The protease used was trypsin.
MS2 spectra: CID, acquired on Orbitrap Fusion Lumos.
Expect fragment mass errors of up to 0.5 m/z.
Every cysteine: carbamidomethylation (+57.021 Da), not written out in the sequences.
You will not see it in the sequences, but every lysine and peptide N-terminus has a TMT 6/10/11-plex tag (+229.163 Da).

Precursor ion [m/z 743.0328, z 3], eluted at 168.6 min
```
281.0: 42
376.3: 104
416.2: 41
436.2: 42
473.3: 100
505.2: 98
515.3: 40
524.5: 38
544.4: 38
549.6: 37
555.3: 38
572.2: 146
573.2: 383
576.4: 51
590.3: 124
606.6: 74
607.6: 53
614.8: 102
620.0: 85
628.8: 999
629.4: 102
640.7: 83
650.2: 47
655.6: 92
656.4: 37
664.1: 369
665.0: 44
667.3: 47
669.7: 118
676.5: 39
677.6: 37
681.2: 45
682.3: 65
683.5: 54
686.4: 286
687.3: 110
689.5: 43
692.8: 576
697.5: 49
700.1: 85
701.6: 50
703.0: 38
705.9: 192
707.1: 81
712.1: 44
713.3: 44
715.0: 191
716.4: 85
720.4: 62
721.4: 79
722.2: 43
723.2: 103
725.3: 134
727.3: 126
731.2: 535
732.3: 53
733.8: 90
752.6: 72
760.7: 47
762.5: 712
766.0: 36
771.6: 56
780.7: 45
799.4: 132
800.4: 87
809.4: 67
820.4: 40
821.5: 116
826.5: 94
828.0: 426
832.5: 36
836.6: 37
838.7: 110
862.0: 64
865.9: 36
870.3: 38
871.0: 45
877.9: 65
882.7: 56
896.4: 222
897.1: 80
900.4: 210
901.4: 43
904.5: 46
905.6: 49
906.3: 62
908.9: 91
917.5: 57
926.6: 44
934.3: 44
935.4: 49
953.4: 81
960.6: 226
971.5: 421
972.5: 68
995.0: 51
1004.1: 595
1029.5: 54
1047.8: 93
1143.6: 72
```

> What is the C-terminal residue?
D (aspartate).

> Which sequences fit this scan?
NMDPLNDNIATLLHQSSD
ID confidence: firm, 99%
Also possible: none

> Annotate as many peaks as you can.
436.2 = y(4)+ | 573.2 = y(5)+ | 686.4 = y(6)+ | 799.4 = y(7)+ | 900.4 = y(8)+ | 971.5 = y(9)+ | 590.3 = b(3)+ | 1029.5 = b(7)+ | 1143.6 = b(8)+ | 628.8 = b(9)++ | 664.1 = b(10)++ | 715.0 = b(11)++ | 828.0 = b(13)++ | 960.6 = b(15)++ | 1004.1 = b(16)++ | 1047.8 = b(17)++ | 555.3 = y(5)-H2O+ | 620.0 = b(9)-H2O++ | 655.6 = b(10)-H2O++ | 572.2 = b(3)-H2O+ or b(8)++ | 896.4 = b(14)++ or b(6)-H2O+ | 901.4 = y(8)+ iso1 | 972.5 = y(9)+ iso1

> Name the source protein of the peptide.
Myosin-9 (MYH9, P35579), residues 588 to 605.